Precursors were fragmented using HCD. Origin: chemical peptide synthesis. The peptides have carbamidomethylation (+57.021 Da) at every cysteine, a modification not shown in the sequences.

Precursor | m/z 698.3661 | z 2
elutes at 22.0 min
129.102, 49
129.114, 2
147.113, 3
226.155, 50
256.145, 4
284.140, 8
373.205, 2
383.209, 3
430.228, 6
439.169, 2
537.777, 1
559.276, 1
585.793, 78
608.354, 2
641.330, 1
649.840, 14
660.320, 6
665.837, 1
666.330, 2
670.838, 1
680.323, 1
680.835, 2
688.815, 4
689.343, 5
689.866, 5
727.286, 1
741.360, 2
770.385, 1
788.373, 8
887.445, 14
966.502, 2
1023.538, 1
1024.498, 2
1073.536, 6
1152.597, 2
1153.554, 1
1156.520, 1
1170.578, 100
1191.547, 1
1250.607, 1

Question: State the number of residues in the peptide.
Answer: Residues: 12.

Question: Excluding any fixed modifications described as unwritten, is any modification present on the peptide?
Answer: None to report.

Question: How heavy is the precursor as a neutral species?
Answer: First m/z − 1.00728, then × 2: 1394.718 Da.

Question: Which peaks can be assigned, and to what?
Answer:
- y1 +K, 147.113
- y3 +PE, 373.205
- y4 +G, 430.228
- y5 +E, 559.276
- y6 +T, 660.320
- y7 +Q, 788.373
- y8 +V, 887.445
- y9 +W, 1073.536
- y10 +P, 1170.578
- y10++, 585.793
- y11++ +K, 649.840
- b2 +PK, 226.155
- b5 +PWV, 608.354
- b8 +QTE, 966.502
- b9 +G, 1023.538
- y1-H2O, 129.102
- y10-NH3, 1153.554
- y11-NH3++, 641.330
- PW-CO internal, 256.145
- PW internal, 284.140
- PWV internal, 383.209
- PWVQTE internal, 741.360

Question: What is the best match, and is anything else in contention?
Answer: PKPWVQTEGPEK (0.99)

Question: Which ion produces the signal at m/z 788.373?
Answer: Peak at m/z 788.373, assigned y7: the last 7 residues (QTEGPEK), charge 1+.

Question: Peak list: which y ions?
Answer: y1, y3, y4, y5, y6, y7, y8, y9, y10 and y11.

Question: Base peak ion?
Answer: m/z 1170.578 is labelled y10, which refers to the last 10 residues (PWVQTEGPEK), charge 1+.